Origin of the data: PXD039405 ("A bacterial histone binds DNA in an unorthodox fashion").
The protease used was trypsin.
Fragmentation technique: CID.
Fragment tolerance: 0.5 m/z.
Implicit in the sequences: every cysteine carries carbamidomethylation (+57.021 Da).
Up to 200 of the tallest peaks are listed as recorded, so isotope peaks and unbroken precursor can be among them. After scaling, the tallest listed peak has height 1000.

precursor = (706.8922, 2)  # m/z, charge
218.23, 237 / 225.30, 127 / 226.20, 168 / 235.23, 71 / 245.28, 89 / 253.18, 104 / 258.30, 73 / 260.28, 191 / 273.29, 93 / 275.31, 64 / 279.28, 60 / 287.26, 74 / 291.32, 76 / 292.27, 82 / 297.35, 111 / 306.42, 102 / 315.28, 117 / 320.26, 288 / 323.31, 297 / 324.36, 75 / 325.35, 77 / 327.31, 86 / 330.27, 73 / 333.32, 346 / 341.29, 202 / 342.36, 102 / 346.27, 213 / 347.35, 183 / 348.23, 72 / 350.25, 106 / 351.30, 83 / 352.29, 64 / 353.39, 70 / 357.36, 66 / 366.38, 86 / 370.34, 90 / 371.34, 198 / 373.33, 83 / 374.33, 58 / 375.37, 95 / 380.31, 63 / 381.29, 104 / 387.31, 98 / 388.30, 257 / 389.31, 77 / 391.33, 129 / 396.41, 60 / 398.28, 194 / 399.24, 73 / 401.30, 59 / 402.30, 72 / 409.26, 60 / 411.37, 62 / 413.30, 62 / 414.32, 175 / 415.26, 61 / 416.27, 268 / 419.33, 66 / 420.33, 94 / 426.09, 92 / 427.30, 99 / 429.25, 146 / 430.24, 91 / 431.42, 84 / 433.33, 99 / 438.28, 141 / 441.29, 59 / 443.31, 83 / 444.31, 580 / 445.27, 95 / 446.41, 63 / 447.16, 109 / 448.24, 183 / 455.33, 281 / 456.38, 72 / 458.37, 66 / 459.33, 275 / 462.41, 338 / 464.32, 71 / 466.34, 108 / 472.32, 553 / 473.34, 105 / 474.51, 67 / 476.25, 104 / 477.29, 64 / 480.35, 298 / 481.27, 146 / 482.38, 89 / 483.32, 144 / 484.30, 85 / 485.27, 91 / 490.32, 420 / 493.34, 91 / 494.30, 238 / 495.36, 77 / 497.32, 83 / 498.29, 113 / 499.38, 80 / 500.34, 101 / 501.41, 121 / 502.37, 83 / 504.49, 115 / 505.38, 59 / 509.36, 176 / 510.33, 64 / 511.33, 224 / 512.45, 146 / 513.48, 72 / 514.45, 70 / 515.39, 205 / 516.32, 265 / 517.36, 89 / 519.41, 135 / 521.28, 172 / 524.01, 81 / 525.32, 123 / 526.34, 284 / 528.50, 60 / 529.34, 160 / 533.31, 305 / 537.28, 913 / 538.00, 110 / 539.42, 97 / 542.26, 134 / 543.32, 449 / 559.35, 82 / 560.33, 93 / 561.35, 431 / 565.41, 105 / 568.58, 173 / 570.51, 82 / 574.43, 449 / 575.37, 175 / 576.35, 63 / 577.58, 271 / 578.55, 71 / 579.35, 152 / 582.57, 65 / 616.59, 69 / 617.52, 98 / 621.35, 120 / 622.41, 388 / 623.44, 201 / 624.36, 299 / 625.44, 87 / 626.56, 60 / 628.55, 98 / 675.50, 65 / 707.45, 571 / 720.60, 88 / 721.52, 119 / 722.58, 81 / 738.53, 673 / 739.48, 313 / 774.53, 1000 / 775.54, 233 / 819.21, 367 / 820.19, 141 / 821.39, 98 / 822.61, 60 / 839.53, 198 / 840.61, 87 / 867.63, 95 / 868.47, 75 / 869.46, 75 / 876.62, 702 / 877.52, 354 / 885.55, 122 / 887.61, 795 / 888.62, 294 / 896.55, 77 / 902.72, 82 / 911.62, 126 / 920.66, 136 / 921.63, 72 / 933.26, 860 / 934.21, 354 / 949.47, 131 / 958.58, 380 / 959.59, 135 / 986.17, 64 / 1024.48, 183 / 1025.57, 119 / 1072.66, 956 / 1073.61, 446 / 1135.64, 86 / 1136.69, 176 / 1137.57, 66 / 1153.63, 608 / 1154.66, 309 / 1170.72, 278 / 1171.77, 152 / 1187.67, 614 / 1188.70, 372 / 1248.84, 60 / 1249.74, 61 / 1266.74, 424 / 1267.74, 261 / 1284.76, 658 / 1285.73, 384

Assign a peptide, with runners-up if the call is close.
1) KPDNALVTGQELK | high, 99%

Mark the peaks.
226.20 b2, 260.28 y2, 323.31 b3-H2O, 341.29 b3, 371.34 y3-H2O, 389.31 y3, 427.30 a4, 438.28 b4-NH3, 444.31 y8^2, 455.33 b4, 456.38 b4 13C, 498.29 a5, 500.34 y4-NH3, 509.36 b5-NH3, 510.33 b5-NH3 13C, 517.36 y4, 526.34 b5, 574.43 y5, 575.37 y5 13C, 675.50 y6, 738.53 b7, 739.48 b7 13C, 774.53 y7, 775.54 y7 13C, 839.53 b8, 840.61 b8 13C, 887.61 y8, 888.62 y8 13C, 896.55 b9, 958.58 y9, 959.59 y9 13C, 1072.66 y10, 1073.61 y10 13C, 1135.64 b11-H2O, 1153.63 b11, 1154.66 b11 13C, 1187.67 y11, 1188.70 y11 13C, 1249.74 b12-NH3, 1266.74 b12, 1284.76 y12, 1285.73 y12 13C

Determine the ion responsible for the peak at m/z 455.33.
m/z 455.33 is labelled b4, which refers to the first 4 residues (KPDN), charge 1+.

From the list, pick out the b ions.
b2, b3, b4, b5, b7, b8, b9, b11 and b12.

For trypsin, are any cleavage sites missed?
None.